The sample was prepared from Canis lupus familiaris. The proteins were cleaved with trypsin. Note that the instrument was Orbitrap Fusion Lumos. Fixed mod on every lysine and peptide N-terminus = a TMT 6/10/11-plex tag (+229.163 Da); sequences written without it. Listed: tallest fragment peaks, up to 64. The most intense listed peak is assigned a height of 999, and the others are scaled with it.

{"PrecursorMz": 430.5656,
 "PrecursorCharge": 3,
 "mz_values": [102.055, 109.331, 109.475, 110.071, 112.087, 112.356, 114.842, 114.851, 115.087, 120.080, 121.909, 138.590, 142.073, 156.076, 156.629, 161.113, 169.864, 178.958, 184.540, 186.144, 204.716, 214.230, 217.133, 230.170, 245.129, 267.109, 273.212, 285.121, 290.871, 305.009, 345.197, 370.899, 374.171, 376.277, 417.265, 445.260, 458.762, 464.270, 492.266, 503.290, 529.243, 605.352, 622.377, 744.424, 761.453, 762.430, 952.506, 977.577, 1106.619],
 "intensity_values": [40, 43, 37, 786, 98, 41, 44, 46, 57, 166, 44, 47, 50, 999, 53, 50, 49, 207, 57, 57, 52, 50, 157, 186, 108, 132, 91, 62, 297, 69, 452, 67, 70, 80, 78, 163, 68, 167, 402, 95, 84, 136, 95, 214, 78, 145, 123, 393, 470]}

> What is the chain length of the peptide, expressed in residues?
The peptide is 8 residues long.

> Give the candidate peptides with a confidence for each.
1. DFLRPFEH: 0.99

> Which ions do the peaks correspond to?
- y1, 156.076
- y2, 285.121
- y4, 529.243
- b1, 345.197
- b2, 492.266
- b3, 605.352
- b4, 761.453
- b6++, 503.290
- y2-H2O, 267.109
- b4-NH3, 744.424
- a2, 464.270
- internal PF-CO, 217.133
- internal PF, 245.129
- internal PFE, 374.171
- internal FLR, 417.265
- imm E, 102.055
- imm H, 110.071
- imm R-NH3, 112.087
- imm F, 120.080
- intact tag, 230.170

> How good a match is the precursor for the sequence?
The deviation from the calculated m/z of 430.5662 is -1.3 ppm.

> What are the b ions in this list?
b1, b2, b3, b4 and b6.